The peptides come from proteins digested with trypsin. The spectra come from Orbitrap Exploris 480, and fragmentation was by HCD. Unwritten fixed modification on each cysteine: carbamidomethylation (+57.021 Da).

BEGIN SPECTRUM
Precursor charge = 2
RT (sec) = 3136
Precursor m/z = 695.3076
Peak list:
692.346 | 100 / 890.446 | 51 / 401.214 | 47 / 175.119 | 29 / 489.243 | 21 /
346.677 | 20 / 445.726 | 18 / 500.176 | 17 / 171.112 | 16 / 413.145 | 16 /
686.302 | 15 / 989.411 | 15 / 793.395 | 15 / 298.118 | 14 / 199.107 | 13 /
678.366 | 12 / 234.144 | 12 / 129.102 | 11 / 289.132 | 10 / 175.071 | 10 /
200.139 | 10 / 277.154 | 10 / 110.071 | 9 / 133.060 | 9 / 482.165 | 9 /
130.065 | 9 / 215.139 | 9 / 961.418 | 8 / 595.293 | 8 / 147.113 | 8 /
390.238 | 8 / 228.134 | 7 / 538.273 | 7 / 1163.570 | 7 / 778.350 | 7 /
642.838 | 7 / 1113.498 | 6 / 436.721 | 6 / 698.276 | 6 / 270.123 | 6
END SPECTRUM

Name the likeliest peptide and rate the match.
(pyro)-QWDSPTPGHPER (very likely)

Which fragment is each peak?
692.346 -> y6 | 890.446 -> y8 | 401.214 -> y3 | 175.119 -> y1 | 489.243 -> y9++ | 346.677 -> y6++ | 445.726 -> y8++ | 500.176 -> b4 | 171.112 -> internal PT-CO | 413.145 -> b3 | 686.302 -> p-H2O++ | 989.411 -> b9 | 793.395 -> y7 | 298.118 -> b2 | 199.107 -> internal PT | 110.071 -> immonium H | 482.165 -> b4-H2O | 961.418 -> a9 | 595.293 -> y5 | 538.273 -> y4 | 436.721 -> y8-H2O++ | 698.276 -> b6 | 270.123 -> a2